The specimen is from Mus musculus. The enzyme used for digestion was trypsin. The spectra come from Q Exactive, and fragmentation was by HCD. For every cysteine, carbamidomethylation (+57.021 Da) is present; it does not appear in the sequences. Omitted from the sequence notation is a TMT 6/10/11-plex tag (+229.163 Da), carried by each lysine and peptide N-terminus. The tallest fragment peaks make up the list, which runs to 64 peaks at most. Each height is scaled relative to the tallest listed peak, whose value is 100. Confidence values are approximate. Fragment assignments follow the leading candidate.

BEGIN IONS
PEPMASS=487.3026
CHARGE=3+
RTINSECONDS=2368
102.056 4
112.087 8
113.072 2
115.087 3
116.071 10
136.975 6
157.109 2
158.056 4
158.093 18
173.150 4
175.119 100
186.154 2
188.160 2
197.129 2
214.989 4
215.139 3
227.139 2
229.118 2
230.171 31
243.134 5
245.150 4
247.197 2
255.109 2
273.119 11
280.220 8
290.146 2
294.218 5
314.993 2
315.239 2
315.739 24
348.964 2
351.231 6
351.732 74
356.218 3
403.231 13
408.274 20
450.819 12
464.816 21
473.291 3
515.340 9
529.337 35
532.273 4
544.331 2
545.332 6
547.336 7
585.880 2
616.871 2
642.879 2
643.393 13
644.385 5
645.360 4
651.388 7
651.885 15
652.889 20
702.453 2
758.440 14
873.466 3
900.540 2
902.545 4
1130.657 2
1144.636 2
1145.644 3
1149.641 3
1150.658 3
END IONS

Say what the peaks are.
{"175.119": "y1", "290.146": "y2", "403.231": "y3", "532.273": "y4", "645.360": "y5", "758.440": "y6", "873.466": "y7", "294.218": "b1^2+", "702.453": "b2", "351.732": "b2^2+", "408.274": "b3^2+", "464.816": "b4^2+", "529.337": "b5^2+", "585.880": "b6^2+", "643.393": "b7^2+", "157.109": "y1-18", "158.093": "y1-17", "273.119": "y2-17", "215.139": "internal-LE-28", "229.118": "internal-DL", "243.134": "internal-LE", "356.218": "internal-LLE", "102.056": "E immonium", "112.087": "R-17 immonium", "230.171": "intact tag"}

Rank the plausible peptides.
{"KDLLEIDR": 0.99}

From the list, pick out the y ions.
y1, y2, y3, y4, y5, y6 and y7.

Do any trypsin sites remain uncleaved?
The peptide has 1, after K1.